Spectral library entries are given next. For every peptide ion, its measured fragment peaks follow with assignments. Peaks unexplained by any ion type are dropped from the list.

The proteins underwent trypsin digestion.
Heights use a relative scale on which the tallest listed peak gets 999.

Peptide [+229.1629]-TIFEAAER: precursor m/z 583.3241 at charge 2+
120.081 245 F immonium
143.083 127 AA internal
158.091 214 y1-NH3+
173.092 114 EA-CO internal
175.119 999 y1+
201.089 56 EA internal
230.169 291 cleaved tag
416.306 45 a2+
426.292 36 b2-H2O+
444.301 58 b2+
446.233 159 y4+
591.369 171 b3+
692.414 34 a4+
720.411 170 b4+
722.341 173 y6+
791.448 217 b5+
835.423 78 y7+
862.485 152 b6+
963.538 49 a7+
991.529 62 b7+
ID confidence: almost certain, 99%